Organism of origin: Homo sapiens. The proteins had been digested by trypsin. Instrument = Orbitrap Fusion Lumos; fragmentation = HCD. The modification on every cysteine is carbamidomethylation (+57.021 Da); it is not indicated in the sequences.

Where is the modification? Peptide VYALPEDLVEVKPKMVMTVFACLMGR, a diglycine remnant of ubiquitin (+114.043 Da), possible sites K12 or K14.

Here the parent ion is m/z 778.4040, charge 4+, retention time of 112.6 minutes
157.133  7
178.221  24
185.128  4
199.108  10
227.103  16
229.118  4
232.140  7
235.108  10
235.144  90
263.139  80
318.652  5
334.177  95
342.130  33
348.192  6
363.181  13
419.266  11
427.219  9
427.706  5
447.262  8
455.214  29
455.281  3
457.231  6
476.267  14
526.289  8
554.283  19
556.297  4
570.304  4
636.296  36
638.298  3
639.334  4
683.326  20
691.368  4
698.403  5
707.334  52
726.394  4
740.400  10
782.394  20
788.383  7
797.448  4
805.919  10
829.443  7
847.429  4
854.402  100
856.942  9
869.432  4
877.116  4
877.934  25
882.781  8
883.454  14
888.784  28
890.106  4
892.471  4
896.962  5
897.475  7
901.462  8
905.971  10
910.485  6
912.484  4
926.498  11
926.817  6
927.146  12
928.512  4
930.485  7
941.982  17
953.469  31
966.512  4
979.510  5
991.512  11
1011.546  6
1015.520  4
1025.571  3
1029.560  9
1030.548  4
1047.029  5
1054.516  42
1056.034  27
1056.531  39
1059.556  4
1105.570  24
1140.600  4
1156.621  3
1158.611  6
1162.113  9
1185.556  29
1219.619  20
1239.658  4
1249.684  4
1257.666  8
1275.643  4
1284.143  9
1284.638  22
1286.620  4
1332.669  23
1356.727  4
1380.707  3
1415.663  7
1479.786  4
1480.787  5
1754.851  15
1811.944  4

The modification resides on K14; written in full, VYALPEDLVEVKPK(gg)MVMTVFACLMGR. The signal assigned to y14^2 at 877.934, b12 at 1356.727 and y14 at 1754.851 is compatible with K14 and not with K12.

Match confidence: 99%
Labelled peaks: 157.133 (AL-CO internal), 185.128 (AL internal), 199.108 (PE-CO internal), 227.103 (PE internal), 229.118 (DL internal), 232.140 (y2), 235.108 (YA internal), 235.144 (a2), 263.139 (b2), 318.652 (y5^2), 334.177 (b3), 342.130 (PED internal), 348.192 (YAL internal), 363.181 (y3), 419.266 (a4), 427.706 (y7^2), 447.262 (b4), 455.214 (LPED internal), 457.231 (EDLV internal), 476.267 (y4), 554.283 (PEDLV internal), 570.304 (PK(gg)MV internal), 636.296 (y5), 683.326 (PEDLVE internal), 707.334 (y6), 788.383 (b7), 854.402 (y7), 877.934 (y14^2), 883.454 (b8-H2O), 888.784 (y22^3), 901.462 (b8), 941.982 (y15^2), 953.469 (y8), 979.510 (b25^3), 991.512 (y16^2), 1047.029 (y17-H2O^2), 1054.516 (y9), 1056.034 (y17^2), 1056.531 (y17^2 M+1), 1105.570 (y18^2), 1162.113 (y19^2), 1185.556 (y10), 1219.619 (y20^2), 1275.643 (y21-NH3^2), 1284.143 (y21^2), 1284.638 (y11), 1332.669 (y22^2), 1356.727 (b12), 1380.707 (y23-NH3^2), 1415.663 (y12), 1754.851 (y14)